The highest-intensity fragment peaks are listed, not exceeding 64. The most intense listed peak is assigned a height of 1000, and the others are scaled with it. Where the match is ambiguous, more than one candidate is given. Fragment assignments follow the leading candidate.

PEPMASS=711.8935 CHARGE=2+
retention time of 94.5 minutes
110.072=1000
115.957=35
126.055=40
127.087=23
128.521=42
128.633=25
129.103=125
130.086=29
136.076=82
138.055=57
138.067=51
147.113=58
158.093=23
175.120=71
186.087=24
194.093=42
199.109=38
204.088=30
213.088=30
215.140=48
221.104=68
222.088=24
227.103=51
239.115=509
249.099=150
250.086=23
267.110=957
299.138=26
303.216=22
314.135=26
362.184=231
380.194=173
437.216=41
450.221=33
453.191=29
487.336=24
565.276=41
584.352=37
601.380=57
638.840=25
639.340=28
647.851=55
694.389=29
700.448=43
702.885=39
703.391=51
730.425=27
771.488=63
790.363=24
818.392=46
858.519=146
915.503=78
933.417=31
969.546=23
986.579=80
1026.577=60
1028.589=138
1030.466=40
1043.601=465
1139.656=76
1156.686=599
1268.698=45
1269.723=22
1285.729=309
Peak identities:
y1 +K: 147.113
y2 +R: 303.216
y4 +AL: 487.336
y5 +N: 601.380
y6 +V: 700.448
y7 +A: 771.488
y8 +S: 858.519
y9 +Q: 986.579
y10 +G: 1043.601
y11 +I: 1156.686
y12 +E: 1285.729
b2 +HE: 267.110
b3 +I: 380.194
b4 +G: 437.216
b5 +Q: 565.276
b12++: 638.840
y1-H2O: 129.103
y1-NH3: 130.086
y5-NH3: 584.352
y9-NH3: 969.546
y10-NH3: 1026.577
y11-NH3: 1139.656
y12-NH3: 1268.698
b2-H2O: 249.099
b3-H2O: 362.184
a2: 239.115
precursor-H2O++: 702.885
internal GQ-CO: 158.093
internal GQ: 186.087
immonium H: 110.072
b12++ 13C: 639.340
precursor-H2O++ 13C: 703.391
Proposed sequence: HEIGQSAVNALRK
Reliability: 99%
Calculated monoisotopic mass: 1421.7739 Da | Precursor mass error: -1.0 ppm | Matched intensity: 80% | Bond coverage: 11 of 12 | Order not fixed by the main ion series: A10-L11

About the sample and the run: Re-analysis of ten public label-free fecal metaproteomics datasets from healthy adults across several countries, aiming to define core and variable gut microbial functions and taxon contributions to metabolic pathways. Results are rank-based or averaged across datasets because preparation and analytical methods differ. Enzyme: trypsin. Acquisition details: instrument orbitrap, fragmentation HCD.